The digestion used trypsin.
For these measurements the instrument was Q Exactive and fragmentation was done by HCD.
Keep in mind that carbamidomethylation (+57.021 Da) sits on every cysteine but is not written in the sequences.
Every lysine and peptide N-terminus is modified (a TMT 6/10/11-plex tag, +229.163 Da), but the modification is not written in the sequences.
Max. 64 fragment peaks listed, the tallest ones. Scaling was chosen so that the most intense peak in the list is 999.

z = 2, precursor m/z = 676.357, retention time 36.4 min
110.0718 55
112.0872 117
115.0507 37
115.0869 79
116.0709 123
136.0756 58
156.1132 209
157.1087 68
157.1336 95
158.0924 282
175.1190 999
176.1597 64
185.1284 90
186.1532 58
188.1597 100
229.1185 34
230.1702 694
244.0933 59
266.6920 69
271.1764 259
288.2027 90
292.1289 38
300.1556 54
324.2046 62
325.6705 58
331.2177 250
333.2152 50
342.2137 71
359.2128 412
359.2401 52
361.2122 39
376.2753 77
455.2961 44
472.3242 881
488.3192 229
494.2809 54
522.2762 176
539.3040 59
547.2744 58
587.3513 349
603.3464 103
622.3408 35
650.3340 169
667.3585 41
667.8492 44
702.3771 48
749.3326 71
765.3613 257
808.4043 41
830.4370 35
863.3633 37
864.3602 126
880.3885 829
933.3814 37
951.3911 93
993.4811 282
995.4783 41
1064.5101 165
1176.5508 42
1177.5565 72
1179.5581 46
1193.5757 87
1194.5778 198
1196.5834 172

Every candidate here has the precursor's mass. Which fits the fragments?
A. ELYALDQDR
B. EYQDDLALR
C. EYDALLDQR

Candidate B: EYQDDLALR. For the b and y ions, the match counts are 3 for A, 14 for B and 5 for C.

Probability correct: 99%
Peak labels:
175.12 → y1
472.32 → y4
880.39 → b5
230.17 → whole tag
359.21 → b1
587.35 → y5
993.48 → b6
158.09 → y1-NH3
271.18 → y2-NH3
765.36 → b4
331.22 → a1
522.28 → b2
650.33 → b3
1064.51 → b7
112.09 → imm R-NH3
157.13 → internal LA-CO
185.13 → internal LA
288.20 → y2
342.21 → y3-NH3
157.11 → y1-H2O
244.09 → internal QD
136.08 → imm Y
300.16 → internal DLA
494.28 → a2
359.24 → y3
702.38 → y6
667.85 → prec-NH3²⁺
455.30 → y4-NH3
292.13 → internal YQ
863.36 → b5-NH3
622.34 → a3
830.44 → y7
229.12 → internal DL